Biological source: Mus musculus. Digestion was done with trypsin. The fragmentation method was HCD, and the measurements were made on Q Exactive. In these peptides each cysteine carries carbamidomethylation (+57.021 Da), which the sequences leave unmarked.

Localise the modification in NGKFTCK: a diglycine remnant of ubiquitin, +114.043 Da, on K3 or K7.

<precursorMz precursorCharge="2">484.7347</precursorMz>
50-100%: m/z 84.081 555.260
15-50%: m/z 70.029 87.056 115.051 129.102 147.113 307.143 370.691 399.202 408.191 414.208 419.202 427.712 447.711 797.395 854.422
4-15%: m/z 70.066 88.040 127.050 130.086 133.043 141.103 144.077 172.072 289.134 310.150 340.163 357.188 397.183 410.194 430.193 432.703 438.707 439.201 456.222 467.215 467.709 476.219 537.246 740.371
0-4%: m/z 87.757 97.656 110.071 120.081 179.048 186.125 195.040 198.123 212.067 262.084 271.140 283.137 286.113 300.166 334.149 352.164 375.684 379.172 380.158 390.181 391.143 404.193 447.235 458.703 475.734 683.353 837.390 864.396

Looking at y2 at 307.143, y3 at 408.191 and y4 at 555.260, the match is with K3, not with K7. The modification lies on K3, hence NGK[GG]FTCK.

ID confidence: 99%
Ions assigned:
m/z 84.081: K-NH3 immonium
m/z 87.056: a1
m/z 120.081: F immonium
m/z 129.102: y1-H2O
m/z 130.086: y1-NH3
m/z 133.043: C(cam) immonium
m/z 144.077: a2
m/z 147.113: y1
m/z 172.072: b2
m/z 262.084: internal TC
m/z 289.134: y2-H2O
m/z 300.166: internal GK[GG]
m/z 307.143: y2
m/z 390.181: y3-H2O
m/z 397.183: b3-NH3
m/z 399.202: y5^2
m/z 408.191: y3
m/z 414.208: b3
m/z 419.202: y6-NH3^2
m/z 427.712: y6^2
m/z 447.235: internal GK[GG]F
m/z 475.734: precursor-H2O^2
m/z 476.219: precursor-NH3^2
m/z 537.246: y4-H2O
m/z 555.260: y4
m/z 797.395: y5
m/z 837.390: y6-NH3
m/z 854.422: y6